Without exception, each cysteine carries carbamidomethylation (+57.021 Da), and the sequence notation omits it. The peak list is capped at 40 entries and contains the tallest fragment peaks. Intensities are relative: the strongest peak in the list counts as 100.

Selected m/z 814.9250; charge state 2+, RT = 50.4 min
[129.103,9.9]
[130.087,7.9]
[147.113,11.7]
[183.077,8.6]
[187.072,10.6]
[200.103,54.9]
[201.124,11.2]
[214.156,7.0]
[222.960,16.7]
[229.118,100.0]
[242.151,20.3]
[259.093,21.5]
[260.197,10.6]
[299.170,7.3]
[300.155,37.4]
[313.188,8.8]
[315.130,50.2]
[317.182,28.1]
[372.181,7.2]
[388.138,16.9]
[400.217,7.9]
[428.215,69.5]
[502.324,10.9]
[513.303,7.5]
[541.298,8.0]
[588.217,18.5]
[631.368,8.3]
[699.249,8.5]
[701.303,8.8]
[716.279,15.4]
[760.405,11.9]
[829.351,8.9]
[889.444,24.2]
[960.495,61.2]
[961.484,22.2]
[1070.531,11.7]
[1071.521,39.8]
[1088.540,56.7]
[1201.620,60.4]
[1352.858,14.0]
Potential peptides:
1) IDAQIQAEEEEILK: 99%
Modified residues: none; Elemental formula: C70H117N17O27; Calculated monoisotopic mass: 1627.8305 Da; Mass error: +3.0 ppm; Matched intensity: 82%; Protein match: Uncharacterized protein (SMACR_05766, A0A8S8ZQQ4); Position in protein: 122-135; Taxon: Sordaria macrospora; Order not fixed by the main ion series: I1-D2, E11-I12
Fragment matches:
- 129.10: y_1-18
- 130.09: y_1-17
- 147.11: y_1
- 187.07: int(DA)
- 200.10: int(AQ)
- 201.12: a_2
- 214.16: int(QI-28)
- 229.12: b_2
- 242.15: int(QI)
- 259.09: int(EE)
- 260.20: y_2
- 300.16: b_3
- 313.19: int(AQI)
- 315.13: int(DAQ)
- 388.14: int(EEE)
- 400.22: a_4
- 428.22: b_4
- 502.32: y_4
- 513.30: a_5
- 541.30: b_5
- 631.37: y_5
- 760.41: y_6
- 889.44: y_7
- 960.50: y_8
- 1070.53: y_9-18
- 1071.52: y_9-17
- 1088.54: y_9
- 1201.62: y_10

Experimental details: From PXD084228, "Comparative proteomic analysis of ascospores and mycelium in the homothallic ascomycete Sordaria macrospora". This sample is of Sordaria macrospora origin. Experimental condition: genotype: wild type; medium: SWG medium. The peptides come from proteins digested with trypsin. Run on Q Exactive HF, fragmented with HCD.